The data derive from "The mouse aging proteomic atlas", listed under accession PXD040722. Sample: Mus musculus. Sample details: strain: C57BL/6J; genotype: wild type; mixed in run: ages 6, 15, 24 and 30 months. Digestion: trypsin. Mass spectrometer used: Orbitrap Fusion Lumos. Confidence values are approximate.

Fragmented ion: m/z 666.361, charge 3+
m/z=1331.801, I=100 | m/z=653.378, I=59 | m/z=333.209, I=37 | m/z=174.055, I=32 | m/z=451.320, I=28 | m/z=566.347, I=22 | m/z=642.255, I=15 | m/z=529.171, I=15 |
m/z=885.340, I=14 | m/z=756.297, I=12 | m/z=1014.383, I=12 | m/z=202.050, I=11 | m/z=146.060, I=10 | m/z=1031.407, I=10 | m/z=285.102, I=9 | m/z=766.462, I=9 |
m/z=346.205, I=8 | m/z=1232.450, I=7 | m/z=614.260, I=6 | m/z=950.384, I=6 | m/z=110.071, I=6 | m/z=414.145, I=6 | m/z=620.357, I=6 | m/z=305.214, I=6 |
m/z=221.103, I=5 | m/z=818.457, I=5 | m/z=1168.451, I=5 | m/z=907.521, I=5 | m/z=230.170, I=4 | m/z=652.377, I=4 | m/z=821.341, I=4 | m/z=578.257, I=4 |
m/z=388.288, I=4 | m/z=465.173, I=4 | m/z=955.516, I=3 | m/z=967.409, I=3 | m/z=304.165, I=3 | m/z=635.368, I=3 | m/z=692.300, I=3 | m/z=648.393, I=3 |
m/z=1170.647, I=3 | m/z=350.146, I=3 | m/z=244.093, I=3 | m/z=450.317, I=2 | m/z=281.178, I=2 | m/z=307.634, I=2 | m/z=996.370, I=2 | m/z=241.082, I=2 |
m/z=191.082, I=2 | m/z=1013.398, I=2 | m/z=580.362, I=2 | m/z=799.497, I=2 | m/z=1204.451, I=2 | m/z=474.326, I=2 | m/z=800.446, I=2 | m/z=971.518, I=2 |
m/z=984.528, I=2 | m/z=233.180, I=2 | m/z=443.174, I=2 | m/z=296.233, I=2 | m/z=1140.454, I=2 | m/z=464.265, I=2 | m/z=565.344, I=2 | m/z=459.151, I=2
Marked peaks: 451.320 y1 | 110.071 immonium H | 620.357 b3 | 305.214 cleaved tag | 818.457 b5 | 907.521 y5-CH4SO | 955.516 b6 | 580.362 y2 | 800.446 b5-H2O | 971.518 y5
Call: [+304.2071]-SVEPTHAPFM[+15.9949]EK[+304.2071]
Chance of being right: 90%
Modifications: a TMTpro tag on the N-terminus, oxidation on M10 and a TMTpro tag on K12
Formula: C77[13C]14H143N17[15N]4O26S
Explained intensity: 12%
Bonds covered: 6 of 11
Source protein: Microtubule-actin cross-linking factor 1, isoforms 6/7 (Macf1, Q69ZZ9)
Protein's organism: Mus musculus
Neutral mass: 1996.061 Da
Residues whose order the peaks leave open: S1-E3, P4-T5, P8-M10